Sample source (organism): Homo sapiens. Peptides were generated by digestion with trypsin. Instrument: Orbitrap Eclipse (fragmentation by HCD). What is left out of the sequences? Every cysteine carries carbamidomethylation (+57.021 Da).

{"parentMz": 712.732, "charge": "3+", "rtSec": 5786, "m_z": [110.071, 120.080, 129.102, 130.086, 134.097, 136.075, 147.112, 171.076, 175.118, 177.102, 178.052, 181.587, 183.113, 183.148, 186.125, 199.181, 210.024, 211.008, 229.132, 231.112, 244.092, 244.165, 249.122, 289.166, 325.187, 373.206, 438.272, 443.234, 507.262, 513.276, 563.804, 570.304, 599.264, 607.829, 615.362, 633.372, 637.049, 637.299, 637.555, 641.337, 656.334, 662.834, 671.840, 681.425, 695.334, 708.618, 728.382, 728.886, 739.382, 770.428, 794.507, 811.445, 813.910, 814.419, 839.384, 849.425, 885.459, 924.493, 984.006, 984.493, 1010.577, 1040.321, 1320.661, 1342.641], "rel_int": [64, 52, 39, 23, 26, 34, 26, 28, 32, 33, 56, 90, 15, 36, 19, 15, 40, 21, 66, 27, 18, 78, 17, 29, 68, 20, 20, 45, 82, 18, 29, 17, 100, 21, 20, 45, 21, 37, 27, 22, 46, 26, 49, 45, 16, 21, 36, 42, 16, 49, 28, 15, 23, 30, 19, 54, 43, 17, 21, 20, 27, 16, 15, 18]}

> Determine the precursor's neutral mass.
2135.174 Da, from (m/z − 1.00728) × 3.

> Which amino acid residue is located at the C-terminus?
Lysine (K)

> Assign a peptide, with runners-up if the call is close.
RLYLSHN[Deamidated]QLSEIPLNLPK
Est. probability: 0.99
Close rivals: none close

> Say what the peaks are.
y1+ 147.112
y2+ 244.165
y6+ 681.425
y7+ 794.507
y9+ 1010.577
b5+ 633.372
b6+ 770.428
b7+ 885.459
b7++ 443.234
b8++ 507.262
b9++ 563.804
b11++ 671.840
b12++ 728.382
y1-H2O+ 129.102
y1-NH3+ 130.086
b5-H2O+ 615.362
b11-H2O++ 662.834
int. PLN 325.187
int. IPLN 438.272
H immonium 110.071
Y immonium 136.075
b12++ isotope 728.886

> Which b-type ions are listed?
b5, b6, b7, b8, b9, b11 and b12.

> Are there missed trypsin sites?
Count: 1. Location: after R1.

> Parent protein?
Asporin (ASPN, Q9BXN1), residues 154 to 171.

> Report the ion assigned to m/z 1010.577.
The ion y9+ accounts for m/z 1010.577: the last 9 residues (SEIPLNLPK), charge 1+.